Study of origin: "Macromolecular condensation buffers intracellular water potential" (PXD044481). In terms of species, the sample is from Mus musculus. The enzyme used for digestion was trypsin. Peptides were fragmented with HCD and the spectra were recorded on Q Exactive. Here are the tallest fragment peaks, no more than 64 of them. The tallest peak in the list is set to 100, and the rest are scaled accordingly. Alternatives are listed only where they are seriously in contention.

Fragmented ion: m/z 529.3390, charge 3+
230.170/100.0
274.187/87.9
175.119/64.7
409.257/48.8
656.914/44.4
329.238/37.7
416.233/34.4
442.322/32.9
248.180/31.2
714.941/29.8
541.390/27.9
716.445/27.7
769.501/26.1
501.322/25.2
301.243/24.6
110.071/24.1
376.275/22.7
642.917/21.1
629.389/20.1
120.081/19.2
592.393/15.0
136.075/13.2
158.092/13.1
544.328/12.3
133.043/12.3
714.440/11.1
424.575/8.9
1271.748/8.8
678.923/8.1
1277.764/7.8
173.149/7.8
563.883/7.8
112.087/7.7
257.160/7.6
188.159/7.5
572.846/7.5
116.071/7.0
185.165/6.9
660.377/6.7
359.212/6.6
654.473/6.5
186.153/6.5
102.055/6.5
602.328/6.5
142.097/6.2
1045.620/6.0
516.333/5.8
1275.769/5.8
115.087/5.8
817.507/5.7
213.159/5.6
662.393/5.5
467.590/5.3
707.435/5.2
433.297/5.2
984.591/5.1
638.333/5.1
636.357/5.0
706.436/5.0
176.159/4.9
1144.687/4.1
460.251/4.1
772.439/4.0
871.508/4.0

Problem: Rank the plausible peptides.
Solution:
  [TMT6plex]-VIVLDK[TMT6plex]GEVR	0.99

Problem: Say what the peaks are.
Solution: y1 = 175.119 | y2 = 274.187 | y4 = 460.251 | y5 = 817.507 | y5++ = 409.257 | y7 = 1045.620 | y8 = 1144.687 | y8++ = 572.846 | y9++ = 629.389 | b1 = 329.238 | b2 = 442.322 | b3 = 541.390 | b4 = 654.473 | b5 = 769.501 | b6++ = 563.883 | b7++ = 592.393 | b8++ = 656.914 | y1-NH3 = 158.092 | y2-NH3 = 257.160 | a1 = 301.243 | IV-CO internal = 185.165 | IV internal = 213.159 | K[TMT6plex]GE internal = 544.328 | Imm-E = 102.055 | Imm-R-NH3 = 112.087 | intact tag = 230.170